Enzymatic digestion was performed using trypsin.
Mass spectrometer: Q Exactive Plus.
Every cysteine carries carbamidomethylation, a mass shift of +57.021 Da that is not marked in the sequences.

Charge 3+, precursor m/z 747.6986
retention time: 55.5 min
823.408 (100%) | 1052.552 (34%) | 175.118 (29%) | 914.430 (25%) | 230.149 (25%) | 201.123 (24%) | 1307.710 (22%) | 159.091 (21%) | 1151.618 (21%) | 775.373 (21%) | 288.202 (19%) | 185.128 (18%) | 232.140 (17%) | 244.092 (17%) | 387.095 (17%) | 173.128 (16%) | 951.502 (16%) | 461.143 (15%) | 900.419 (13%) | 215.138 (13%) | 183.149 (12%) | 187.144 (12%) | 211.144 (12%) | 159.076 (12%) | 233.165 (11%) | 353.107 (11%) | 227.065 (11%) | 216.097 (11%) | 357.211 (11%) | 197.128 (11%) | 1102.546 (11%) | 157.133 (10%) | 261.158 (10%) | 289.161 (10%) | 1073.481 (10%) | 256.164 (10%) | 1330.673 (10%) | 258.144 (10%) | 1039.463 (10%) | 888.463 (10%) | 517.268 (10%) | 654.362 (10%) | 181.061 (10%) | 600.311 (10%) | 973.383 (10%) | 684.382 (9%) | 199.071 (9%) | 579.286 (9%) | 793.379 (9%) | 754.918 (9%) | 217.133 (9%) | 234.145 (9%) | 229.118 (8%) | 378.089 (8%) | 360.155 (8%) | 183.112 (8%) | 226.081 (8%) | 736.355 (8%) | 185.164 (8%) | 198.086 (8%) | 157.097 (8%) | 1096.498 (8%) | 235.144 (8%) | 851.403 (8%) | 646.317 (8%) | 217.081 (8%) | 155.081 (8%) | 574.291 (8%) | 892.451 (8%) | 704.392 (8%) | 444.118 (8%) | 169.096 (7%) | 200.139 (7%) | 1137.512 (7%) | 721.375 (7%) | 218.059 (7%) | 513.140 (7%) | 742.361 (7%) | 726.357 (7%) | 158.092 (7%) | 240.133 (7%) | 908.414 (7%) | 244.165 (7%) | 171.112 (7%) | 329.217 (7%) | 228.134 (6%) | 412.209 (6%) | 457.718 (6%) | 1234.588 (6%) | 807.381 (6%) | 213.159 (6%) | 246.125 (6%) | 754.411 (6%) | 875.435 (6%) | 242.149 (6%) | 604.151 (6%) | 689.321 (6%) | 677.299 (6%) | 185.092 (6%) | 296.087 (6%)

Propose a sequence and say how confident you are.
{"QDCGCLTVGVVTKPFAFEGR": 0.99}

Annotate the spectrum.
y1-NH3	158.092
y1	175.118
a2	216.097
b2-H2O	226.081
b2-NH3	227.065
y2	232.140
int(TVG-H2O)	240.133
b2	244.092
int(VGV)	256.164
int(TVG)	258.144
int(VTK)	329.217
int(TVGV)	357.211
int(CGC)	378.089
b3-NH3	387.095
y7 2+	412.209
b4-NH3	444.118
b4	461.143
y5	579.286
b5-NH3	604.151
y12 2+	654.362
y6	726.357
y14 2+	754.411
y14 2+ isotope	754.918
y7	823.408
y8	951.502
b9-H2O	973.383
y9	1052.552
y10	1151.618
y12	1307.710

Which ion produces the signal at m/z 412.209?
Peak at m/z 412.209, assigned y7 2+: the last 7 residues (PFAFEGR), charge 2+.